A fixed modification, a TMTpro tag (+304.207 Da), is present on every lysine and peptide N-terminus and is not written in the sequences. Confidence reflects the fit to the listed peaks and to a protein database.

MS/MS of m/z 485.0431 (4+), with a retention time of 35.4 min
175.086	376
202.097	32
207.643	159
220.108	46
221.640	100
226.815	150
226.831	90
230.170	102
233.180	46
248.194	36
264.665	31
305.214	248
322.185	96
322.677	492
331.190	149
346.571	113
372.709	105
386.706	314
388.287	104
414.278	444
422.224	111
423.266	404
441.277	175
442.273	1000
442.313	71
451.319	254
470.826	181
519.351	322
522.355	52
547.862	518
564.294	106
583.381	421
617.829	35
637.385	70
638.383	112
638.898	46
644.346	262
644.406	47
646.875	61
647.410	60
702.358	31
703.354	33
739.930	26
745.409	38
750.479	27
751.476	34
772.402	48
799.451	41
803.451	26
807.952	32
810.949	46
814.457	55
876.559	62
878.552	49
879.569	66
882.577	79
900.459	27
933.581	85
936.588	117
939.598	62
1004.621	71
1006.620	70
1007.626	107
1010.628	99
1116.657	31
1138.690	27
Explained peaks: 442.273: b1 | 547.862: y5^2 | 322.677: b2^2 | 414.278: a1 | 583.381: y6^2 | 519.351: y4^2 | 386.706: b3^2 | 644.346: b2 | 451.319: y1 | 305.214: whole tag | 470.826: y3^2 | 346.571: y4^3 | 422.224: b4^2 | 221.640: b1^2 | 442.313: y2^2 | 647.410: y7^2 | 772.402: b3 | 644.406: int GPGK | 638.898: y7-NH3^2 | 900.459: b5 | 739.930: y8-NH3^2
Call: HW(+15.99)QAGPGKK
Reliability: 90%
Precursor mass error: -1.6 ppm
Neutral mass: 1936.143 Da

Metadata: Proteins were proteolysed with trypsin. Acquisition instrument: Orbitrap Fusion Lumos.